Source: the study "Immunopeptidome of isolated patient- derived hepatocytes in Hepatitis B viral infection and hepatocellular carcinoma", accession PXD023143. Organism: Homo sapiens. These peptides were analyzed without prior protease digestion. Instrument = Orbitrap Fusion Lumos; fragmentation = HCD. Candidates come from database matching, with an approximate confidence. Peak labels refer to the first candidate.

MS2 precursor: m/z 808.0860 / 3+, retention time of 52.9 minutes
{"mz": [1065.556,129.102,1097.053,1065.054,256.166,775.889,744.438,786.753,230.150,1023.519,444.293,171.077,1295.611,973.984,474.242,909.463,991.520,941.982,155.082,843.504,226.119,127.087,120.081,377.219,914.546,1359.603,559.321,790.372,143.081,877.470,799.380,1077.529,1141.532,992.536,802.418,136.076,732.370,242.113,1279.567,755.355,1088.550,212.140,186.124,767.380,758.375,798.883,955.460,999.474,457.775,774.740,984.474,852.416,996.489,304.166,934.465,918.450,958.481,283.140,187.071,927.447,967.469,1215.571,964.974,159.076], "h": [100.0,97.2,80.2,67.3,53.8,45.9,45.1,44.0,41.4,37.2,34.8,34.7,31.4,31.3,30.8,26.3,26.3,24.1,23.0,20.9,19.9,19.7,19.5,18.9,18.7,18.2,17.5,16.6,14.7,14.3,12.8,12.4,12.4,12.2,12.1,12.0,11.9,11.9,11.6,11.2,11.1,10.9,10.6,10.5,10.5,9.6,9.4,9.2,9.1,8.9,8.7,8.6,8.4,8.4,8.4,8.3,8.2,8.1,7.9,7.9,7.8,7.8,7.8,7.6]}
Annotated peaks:
444.293	y4
559.321	y5
744.438	y7
843.504	y8
914.546	y9
457.775	y9++
767.380	y14++
909.463	y17++
973.984	y18++
1023.519	y19++
1097.053	y20++
230.150	b2
377.219	b3
790.372	b14++
758.375	y14-H2O++
877.470	y17-CH4SO++
941.982	y18-CH4SO++
964.974	y18-H2O++
991.520	y19-CH4SO++
1065.054	y20-CH4SO++
212.140	b2-H2O
786.753	parent-CH4SO+++
120.081	Imm-F
1065.556	y20-CH4SO++ 13C
Proposed sequence: TKFVEGAREVEM(+15.99)DAVGKDGRVI
Chance of being right: 90%
Alternatives: none found
Mods: oxidation on M12 | Calculated mass: 2421.2322 Da | Error: +1.6 ppm | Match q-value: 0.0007 | Protein's organism: Homo sapiens